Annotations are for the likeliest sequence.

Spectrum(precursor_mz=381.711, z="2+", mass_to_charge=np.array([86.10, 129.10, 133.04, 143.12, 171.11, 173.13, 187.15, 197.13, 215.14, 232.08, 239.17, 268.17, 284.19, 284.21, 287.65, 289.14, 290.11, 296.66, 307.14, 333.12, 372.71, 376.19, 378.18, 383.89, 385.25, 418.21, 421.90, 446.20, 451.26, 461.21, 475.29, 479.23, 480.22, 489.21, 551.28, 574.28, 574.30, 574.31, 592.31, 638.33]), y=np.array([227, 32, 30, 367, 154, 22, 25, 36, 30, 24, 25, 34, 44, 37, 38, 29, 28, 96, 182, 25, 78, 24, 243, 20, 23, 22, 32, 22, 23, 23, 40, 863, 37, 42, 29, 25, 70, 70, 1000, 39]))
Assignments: y2+ +C(cam)K at 307.14, y3+ +A at 378.18, y4+ +T at 479.23, y5+ +L at 592.31, y5++ at 296.66, b2+ +GL at 171.11, b3+ +L at 284.19, b4+ +T at 385.25, y1-H2O+ at 129.10, y2-H2O+ at 289.14, y2-NH3+ at 290.11, y5-H2O+ at 574.30, y5-H2O++ at 287.65, a2+ at 143.12, precursor-H2O++ at 372.71, internal AC(cam) at 232.08, internal TAC(cam) at 333.12, imm L/I at 86.10, imm C(cam) at 133.04
Peptide matches: {"GLLTAC(cam)K": "95%"}
Bonds covered: 4 of 6; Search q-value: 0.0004; Protein: Probable bifunctional dTTP/UTP pyrophosphatase/methyltransferase protein (ASMTL, O95671); Residues whose order the peaks leave open: G1-L2, C6-K7

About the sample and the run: Sample: Homo sapiens. Sample details: material: induced pluripotent stem cells; strain: 32R1-P32. Peptides were produced with trypsin as the protease. Instrument: TripleTOF 5600.